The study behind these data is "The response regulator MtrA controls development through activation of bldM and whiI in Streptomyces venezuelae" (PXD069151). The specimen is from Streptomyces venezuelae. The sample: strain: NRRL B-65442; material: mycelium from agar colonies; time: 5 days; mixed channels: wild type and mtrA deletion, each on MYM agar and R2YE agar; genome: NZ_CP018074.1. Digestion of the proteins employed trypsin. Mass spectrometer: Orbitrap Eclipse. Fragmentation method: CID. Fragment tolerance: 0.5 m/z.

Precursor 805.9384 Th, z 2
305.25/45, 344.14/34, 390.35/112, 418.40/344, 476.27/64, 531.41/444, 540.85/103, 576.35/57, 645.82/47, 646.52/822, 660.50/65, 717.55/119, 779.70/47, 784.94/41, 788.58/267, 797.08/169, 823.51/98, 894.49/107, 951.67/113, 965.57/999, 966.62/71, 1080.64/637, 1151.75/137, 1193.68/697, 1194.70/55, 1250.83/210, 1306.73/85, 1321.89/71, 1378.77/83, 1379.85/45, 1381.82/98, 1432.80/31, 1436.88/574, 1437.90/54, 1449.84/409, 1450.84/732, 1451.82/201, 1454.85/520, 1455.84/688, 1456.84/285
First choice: [TMTpro]-LLDAAYEAVADR
Conf.: 99%
Modifications: a TMTpro tag on the N-terminus
Monoisotopic mass: 1609.8636 Da
Error: -0.9 ppm
Explained intensity: 64%
Cleavages seen: 11 of 11
Order taken from the database: none
Assignments: 531.41 [y5]; 660.50 [y6]; 823.51 [y7]; 894.49 [y8]; 965.57 [y9]; 1080.64 [y10]; 540.85 [y10++]; 1193.68 [y11]; 418.40 [b1]; 646.52 [b3]; 717.55 [b4]; 788.58 [b5]; 951.67 [b6]; 1151.75 [b8]; 1250.83 [b9]; 1321.89 [b10]; 1436.88 [b11]; 344.14 [y3-NH3]; 390.35 [a1]; 797.08 [p-H2O++]; 966.62 [y9 M+1]; 1194.70 [y11 M+1]; 1437.90 [b11 M+1]